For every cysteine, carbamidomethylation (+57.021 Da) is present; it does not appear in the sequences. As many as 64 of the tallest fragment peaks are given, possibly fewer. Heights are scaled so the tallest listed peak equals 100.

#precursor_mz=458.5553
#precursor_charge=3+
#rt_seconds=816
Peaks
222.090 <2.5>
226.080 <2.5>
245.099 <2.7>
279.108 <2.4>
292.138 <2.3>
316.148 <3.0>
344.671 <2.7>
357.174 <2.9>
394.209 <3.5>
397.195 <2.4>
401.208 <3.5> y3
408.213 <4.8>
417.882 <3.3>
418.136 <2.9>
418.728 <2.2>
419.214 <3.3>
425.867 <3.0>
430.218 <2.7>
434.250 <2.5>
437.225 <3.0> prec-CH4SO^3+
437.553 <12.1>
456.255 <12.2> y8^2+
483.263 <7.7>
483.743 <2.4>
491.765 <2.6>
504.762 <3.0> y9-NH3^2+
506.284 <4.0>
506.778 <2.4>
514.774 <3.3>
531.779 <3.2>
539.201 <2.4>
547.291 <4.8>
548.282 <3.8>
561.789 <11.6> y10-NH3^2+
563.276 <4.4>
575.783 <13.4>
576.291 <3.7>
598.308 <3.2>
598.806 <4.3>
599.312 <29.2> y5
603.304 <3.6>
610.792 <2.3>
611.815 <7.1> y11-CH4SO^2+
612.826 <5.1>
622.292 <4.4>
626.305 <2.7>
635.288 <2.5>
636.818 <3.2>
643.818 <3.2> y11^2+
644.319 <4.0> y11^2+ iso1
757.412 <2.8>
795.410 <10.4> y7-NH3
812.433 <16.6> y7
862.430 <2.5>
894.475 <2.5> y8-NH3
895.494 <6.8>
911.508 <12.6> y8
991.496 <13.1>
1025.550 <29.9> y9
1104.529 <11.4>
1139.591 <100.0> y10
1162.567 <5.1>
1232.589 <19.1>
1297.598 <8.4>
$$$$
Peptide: SM[Oxidation]NNVGRPTRPE
Est. probability: 0.99
Alternatives: none
Calculated monoisotopic mass: 1372.6517 Da
Mass error: -5.6 ppm
Bonds covered: 7 of 11
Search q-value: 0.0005
Protein match: Probable glycine dehydrogenase (decarboxylating) subunit 2 (gcvPB, A0A0H3CCC5)
Protein's organism: Caulobacter vibrioides
Specificity: one end was not made by the enzyme

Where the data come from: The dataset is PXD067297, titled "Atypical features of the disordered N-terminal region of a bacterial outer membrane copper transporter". Sample species: Caulobacter vibrioides NA1000. Recorded for this sample: strain: NA1000; medium: PYE. Protease: trypsin. Instrument | timsTOF Pro.